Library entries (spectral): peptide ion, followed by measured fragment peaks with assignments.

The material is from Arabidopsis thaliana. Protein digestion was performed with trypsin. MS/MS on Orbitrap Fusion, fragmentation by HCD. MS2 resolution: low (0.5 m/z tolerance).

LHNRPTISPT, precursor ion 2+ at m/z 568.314
* 216.70,4%
* 217.15,100% [y2]
* 218.10,12%
* 223.11,11% [a2]
* 234.14,14% [b2-NH3]
* 251.13,39% [b2]
* 252.09,6%
* 286.17,9% [y3-H2O]
* 304.14,25% [y3]
* 346.20,4%
* 351.47,4%
* 360.32,11% [b6 2+]
* 394.91,7%
* 403.05,12%
* 404.00,10%
* 417.01,11%
* 438.27,4%
* 443.00,4%
* 451.46,20%
* 452.47,7%
* 460.30,21% [b8 2+]
* 461.02,10%
* 480.87,3%
* 503.05,6%
* 508.78,8%
* 512.08,43% [y9 2+]
* 517.57,4%
* 521.33,11% [b4]
* 550.81,9%
* 559.59,12% [prec-H2O 2+]
* 561.31,10%
* 562.39,4%
* 615.36,3% [y6]
* 669.36,6%
* 691.52,4%
* 701.41,7% [b6-H2O]
* 702.37,4%
* 719.43,8% [b6]
* 720.42,5%
* 771.45,6% [y7]
* 772.49,4% [y7 13C]
* 788.51,11%
* 789.52,7%
* 804.58,27%
* 805.53,13%
* 806.41,7%
* 807.45,4%
* 832.50,29% [b7]
* 833.52,12% [b7 13C]
* 875.56,8%
* 884.57,4%
* 885.51,62% [y8]
* 886.66,30% [y8 13C]
* 889.43,5%
* 890.39,3%
* 891.53,23% [a8]
* 892.54,12%
* 901.50,60% [b8-H2O]
* 902.60,44% [b8-H2O 13C]
* 919.52,42% [b8]
* 920.55,29% [b8 13C]
* 963.49,10%
* 964.60,5%
* 1022.58,4% [y9]
Assignment confidence: 0.99